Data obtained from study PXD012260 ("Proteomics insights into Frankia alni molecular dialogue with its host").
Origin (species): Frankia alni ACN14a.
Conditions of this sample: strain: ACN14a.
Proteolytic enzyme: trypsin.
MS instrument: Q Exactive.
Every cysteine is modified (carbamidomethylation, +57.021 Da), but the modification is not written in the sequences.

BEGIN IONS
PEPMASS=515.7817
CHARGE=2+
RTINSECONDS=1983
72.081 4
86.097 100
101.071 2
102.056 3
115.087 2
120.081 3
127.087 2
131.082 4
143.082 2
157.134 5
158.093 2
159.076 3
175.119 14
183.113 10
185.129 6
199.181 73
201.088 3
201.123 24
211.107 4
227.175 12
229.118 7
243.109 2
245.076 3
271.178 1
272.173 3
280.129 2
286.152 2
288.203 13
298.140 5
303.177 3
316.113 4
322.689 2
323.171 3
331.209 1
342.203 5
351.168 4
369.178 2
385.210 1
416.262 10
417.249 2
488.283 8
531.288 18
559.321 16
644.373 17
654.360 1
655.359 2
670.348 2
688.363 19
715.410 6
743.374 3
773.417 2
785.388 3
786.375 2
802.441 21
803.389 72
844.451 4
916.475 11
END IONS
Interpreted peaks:
72.08,immonium V
86.10,immonium L/I
101.07,immonium Q
102.06,a1
131.08,internal SA-CO
157.13,internal AL-CO
158.09,y1-NH3
159.08,internal SA
175.12,y1
185.13,internal AL
201.12,a2
211.11,b2-H2O
229.12,b2
286.15,y2-NH3
298.14,b3-H2O
303.18,y2
322.69,y5(2+)
369.18,b4-H2O
416.26,y3
531.29,y4
644.37,y5
715.41,y6
802.44,y7
Sequences that fit:
1. EVSALDIQR	very high
PTMs: none | Molecular formula: C43H75N13O16 | Bonds covered: 7 of 8 | Source protein: Pup--protein ligase (pafA, Q0RLT2) | Residues the ladder does not order: E1-V2
Probably co-isolated: IIDEAAELR (2+), giving b2 227.18, y2 288.20, b3 342.20, y3 417.25, y4 488.28, y5 559.32, y6 688.36, y7 803.39, y8 916.48